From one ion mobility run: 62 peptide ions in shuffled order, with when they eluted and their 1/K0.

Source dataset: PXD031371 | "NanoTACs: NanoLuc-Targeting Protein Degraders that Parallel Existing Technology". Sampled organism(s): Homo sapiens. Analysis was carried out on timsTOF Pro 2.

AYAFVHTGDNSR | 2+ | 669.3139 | 40.4 min | 0.932
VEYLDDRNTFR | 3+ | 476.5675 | 55.1 min | 0.760
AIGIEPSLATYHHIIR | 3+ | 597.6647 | 74.0 min | 0.850
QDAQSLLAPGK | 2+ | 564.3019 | 50.2 min | 0.857
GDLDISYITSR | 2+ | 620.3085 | 78.5 min | 0.909
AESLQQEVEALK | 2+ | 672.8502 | 76.4 min | 0.960
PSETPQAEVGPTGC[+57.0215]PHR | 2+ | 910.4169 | 40.1 min | 1.037
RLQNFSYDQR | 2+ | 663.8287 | 42.0 min | 0.928
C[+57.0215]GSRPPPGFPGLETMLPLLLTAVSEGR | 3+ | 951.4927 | 117.2 min | 0.989
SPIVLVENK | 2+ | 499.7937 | 52.9 min | 0.816
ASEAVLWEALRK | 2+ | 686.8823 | 75.2 min | 0.950
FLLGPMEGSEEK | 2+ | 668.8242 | 74.8 min | 0.924
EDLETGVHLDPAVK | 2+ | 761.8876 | 64.4 min | 0.993
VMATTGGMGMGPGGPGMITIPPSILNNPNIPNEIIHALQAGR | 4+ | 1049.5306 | 115.4 min | 1.122
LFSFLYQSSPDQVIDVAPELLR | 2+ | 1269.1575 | 113.4 min | 1.290
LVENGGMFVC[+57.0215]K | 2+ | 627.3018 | 59.4 min | 0.897
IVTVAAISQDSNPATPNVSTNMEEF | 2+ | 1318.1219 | 100.0 min | 1.267
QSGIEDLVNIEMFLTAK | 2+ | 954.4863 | 113.5 min | 1.111
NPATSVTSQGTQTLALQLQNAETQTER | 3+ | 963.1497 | 90.5 min | 1.137
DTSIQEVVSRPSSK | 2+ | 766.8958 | 49.5 min | 1.005
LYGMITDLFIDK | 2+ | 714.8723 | 105.1 min | 0.989
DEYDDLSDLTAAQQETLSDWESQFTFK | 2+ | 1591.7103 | 115.1 min | 1.440
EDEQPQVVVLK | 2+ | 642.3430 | 58.7 min | 0.918
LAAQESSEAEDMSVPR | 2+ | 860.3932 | 57.0 min | 1.011
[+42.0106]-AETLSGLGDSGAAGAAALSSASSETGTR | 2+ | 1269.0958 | 95.5 min | 1.516
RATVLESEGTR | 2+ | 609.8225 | 15.1 min | 0.885
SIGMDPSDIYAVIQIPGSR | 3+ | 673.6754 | 107.0 min | 0.886
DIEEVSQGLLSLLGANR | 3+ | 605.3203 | 114.7 min | 0.873
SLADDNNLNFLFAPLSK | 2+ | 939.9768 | 108.0 min | 1.113
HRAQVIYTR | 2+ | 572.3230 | 12.4 min | 0.872
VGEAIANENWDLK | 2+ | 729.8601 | 73.5 min | 0.982
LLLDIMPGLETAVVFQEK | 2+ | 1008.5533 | 112.6 min | 1.165
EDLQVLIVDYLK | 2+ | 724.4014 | 108.4 min | 0.996
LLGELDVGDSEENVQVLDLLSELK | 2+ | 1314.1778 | 115.2 min | 1.316
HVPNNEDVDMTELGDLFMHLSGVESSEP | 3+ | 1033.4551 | 112.7 min | 1.018
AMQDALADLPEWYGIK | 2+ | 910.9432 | 105.0 min | 1.097
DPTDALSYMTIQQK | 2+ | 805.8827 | 86.6 min | 1.009
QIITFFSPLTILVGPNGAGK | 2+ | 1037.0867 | 115.2 min | 1.168
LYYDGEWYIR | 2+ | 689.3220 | 87.1 min | 0.941
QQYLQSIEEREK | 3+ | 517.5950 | 50.9 min | 0.793
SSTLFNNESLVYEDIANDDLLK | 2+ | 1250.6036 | 107.8 min | 1.291
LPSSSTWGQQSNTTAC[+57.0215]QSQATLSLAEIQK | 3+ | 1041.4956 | 87.6 min | 1.041
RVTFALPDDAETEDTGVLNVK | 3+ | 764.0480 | 88.9 min | 0.885
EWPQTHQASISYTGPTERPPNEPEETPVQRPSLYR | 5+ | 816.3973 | 74.7 min | 0.970
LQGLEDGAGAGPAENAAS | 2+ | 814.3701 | 62.5 min | 1.006
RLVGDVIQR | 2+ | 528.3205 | 43.8 min | 0.855
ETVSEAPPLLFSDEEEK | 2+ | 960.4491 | 87.3 min | 1.090
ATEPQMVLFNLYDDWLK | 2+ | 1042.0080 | 115.4 min | 1.159
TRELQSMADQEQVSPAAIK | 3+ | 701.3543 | 61.9 min | 0.864
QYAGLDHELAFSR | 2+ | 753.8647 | 67.3 min | 1.000
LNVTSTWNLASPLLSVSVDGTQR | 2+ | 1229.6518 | 108.0 min | 1.280
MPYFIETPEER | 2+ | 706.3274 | 79.4 min | 0.973
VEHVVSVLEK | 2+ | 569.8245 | 45.5 min | 0.873
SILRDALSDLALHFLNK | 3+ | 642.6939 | 110.0 min | 0.885
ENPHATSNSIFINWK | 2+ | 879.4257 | 72.2 min | 1.071
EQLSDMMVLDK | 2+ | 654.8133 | 81.8 min | 0.916
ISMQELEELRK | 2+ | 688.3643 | 69.4 min | 0.953
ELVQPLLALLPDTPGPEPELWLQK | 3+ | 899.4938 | 116.0 min | 0.981
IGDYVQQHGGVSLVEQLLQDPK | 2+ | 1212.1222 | 98.8 min | 1.287
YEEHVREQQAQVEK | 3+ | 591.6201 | 17.1 min | 0.811
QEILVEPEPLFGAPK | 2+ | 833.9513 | 93.7 min | 1.053
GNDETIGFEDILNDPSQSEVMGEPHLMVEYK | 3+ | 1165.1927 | 104.6 min | 1.061